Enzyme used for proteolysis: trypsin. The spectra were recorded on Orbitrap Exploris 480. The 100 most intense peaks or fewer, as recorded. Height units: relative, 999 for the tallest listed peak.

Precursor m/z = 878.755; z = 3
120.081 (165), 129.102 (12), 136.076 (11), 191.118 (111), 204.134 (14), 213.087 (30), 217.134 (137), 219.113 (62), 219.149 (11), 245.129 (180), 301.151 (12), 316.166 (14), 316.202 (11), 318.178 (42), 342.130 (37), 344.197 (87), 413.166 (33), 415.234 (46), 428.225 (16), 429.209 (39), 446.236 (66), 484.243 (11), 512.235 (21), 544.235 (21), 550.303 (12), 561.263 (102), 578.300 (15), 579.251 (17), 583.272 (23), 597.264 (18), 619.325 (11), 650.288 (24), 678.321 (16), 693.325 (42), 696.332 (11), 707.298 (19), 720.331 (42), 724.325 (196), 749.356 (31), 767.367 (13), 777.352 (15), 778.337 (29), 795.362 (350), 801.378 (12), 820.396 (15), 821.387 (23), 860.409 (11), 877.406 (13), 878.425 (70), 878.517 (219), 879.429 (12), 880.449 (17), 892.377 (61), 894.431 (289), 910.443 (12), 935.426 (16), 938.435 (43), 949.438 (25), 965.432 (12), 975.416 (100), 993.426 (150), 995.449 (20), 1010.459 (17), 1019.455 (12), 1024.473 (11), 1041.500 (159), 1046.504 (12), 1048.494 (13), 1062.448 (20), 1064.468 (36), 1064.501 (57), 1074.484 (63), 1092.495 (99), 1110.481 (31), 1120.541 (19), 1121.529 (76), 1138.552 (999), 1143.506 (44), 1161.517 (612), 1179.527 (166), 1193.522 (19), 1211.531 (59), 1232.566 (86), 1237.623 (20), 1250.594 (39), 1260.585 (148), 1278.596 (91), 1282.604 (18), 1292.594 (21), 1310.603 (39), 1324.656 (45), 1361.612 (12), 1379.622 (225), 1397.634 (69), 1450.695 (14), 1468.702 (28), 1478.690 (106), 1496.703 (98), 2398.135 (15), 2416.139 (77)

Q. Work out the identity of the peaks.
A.
204.134,y2
318.178,y3
446.236,y4
561.263,y5
724.325,y6
795.362,y7
894.431,y8
1041.500,y9
1138.552,y10
1237.623,y11
1324.656,y12
820.396,y15++
2416.139,y23
219.113,b2
316.166,b3
801.378,b8
938.435,b9
1110.481,b11
1211.531,b12
1310.603,b13
1397.634,b14
1496.703,b15
129.102,y1-H2O
301.151,y3-NH3
428.225,y4-H2O
429.209,y4-NH3
544.235,y5-NH3
707.298,y6-NH3
777.352,y7-H2O
778.337,y7-NH3
1024.473,y9-NH3
1120.541,y10-H2O
1121.529,y10-NH3
2398.135,y23-H2O
1193.522,b12-H2O
597.264,b12-H2O++
1292.594,b13-H2O
1379.622,b14-H2O
1478.690,b15-H2O
191.118,a2
910.443,a9
1282.604,a13
1468.702,a15
213.087,int(PD)
217.134,int(PF-CO)
245.129,int(PF)
342.130,int(PDE)
344.197,int(VPF)
413.166,int(APDE)
415.234,int(PFVA)
512.235,int(PDEAV)
578.300,int(PFVAY)
583.272,int(PDEAVA)
693.325,int(PFVAYD)
120.081,immonium F
136.076,immonium Y

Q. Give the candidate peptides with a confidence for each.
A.
1) FAPDEAVAHGDTVSVPFVAYDQNGK (confident)

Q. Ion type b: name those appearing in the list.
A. b2, b3, b8, b9, b11, b12, b13, b14 and b15.

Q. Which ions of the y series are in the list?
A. y2, y3, y4, y5, y6, y7, y8, y9, y10, y11, y12, y15 and y23.